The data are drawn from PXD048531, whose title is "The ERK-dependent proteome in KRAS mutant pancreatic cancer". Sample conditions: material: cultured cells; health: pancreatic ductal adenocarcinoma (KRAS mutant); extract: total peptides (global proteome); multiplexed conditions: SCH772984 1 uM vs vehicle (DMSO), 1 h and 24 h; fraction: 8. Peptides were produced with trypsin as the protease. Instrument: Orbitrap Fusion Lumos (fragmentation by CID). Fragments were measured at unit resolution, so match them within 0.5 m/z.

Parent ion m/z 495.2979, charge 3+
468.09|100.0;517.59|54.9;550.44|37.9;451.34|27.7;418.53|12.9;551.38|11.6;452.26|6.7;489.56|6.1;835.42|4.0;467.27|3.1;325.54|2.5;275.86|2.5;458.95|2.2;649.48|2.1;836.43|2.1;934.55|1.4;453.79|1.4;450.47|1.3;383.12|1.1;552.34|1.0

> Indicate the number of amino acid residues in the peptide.
8 residues long.

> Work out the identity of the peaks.
275.86 y2^2, 418.53 y5^2 or b5^2, 451.34 y1, 452.26 y1 M+1, 458.95 b6-H2O^2, 468.09 b6^2, 489.56 p-H2O^3, 517.59 b7^2, 550.44 y2, 551.38 y2 M+1, 835.42 b5, 836.43 b5 M+1, 934.55 b6

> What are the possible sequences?
(tmtpro)-C(cam)LADAVVK(tmtpro)
Posterior probability: 0.85
Alternatives: (tmtpro)-ENWTVVK(tmtpro), 0.10
The evidence is split between these peptides.